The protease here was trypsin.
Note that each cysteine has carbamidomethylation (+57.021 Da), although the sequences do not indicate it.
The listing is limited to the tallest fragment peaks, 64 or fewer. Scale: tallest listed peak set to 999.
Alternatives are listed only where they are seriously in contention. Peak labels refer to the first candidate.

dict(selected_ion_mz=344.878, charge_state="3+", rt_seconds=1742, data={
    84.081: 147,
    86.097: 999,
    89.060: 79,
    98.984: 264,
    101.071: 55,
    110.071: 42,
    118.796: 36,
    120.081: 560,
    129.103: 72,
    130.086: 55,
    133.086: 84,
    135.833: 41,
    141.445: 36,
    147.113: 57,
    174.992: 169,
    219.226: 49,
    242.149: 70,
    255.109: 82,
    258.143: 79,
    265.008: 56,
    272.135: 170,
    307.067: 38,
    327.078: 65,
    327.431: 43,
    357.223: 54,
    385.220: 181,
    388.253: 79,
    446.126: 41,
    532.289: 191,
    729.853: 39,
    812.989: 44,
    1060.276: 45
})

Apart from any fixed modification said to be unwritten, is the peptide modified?
The answer is no.

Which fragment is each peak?
147.113: y1
388.253: y3
272.135: b2
385.220: b3
532.289: b4
129.103: y1-H2O
130.086: y1-NH3
258.143: y2-NH3
255.109: b2-NH3
357.223: a3
242.149: int LQ
84.081: imm(K-NH3)
86.097: imm(L/I)
101.071: imm(Q)
120.081: imm(F)

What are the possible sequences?
DRIFLLQK (0.98)

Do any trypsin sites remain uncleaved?
Missed cleavage count: 1; located after R2.

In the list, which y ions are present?
y1 and y3.

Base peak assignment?
The peak at m/z 86.097 comes from imm(L/I), that is, the immonium ion of leucine or isoleucine.